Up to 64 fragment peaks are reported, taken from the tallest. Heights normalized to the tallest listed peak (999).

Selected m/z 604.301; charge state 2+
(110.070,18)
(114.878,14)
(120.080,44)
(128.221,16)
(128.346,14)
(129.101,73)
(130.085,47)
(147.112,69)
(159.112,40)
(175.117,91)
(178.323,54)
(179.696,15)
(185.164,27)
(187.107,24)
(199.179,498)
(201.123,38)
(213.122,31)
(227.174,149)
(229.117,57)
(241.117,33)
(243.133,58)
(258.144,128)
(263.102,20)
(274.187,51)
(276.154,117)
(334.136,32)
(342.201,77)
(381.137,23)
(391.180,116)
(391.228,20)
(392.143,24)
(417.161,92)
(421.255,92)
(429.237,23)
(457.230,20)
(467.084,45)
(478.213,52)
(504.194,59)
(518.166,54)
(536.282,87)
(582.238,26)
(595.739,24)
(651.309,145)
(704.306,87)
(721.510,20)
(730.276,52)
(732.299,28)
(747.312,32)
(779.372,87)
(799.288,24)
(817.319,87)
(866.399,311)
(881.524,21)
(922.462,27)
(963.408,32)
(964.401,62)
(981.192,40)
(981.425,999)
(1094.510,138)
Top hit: LLDSQDDFVR - 0.99
Calculated monoisotopic mass: 1206.5881 Da; Share of listed intensity explained: 63%; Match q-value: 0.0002; Neutral mass: 1206.587 Da; Residues the ladder does not order: none
Ions assigned: 175.12 = y1 +R; 274.19 = y2 +V; 421.26 = y3 +F; 536.28 = y4 +D; 651.31 = y5 +D; 779.37 = y6 +Q; 866.40 = y7 +S; 981.43 = y8 +D; 1094.51 = y9 +L; 227.17 = b2 +LL; 342.20 = b3 +D; 429.24 = b4 +S; 963.41 = y8-H2O; 964.40 = y8-NH3; 199.18 = a2; 201.12 = int(LD-CO); 229.12 = int(LD); 263.10 = int(DF); 120.08 = imm(F)

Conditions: The study covers Yarrowia lipolytica and Rhodotorula toruloides. Recorded for this sample: strain: IFO0880; material: cells; method: label-free data-dependent acquisition, Orbitrap Fusion Lumos. enzyme=trypsin. Precursor fragmentation: HCD.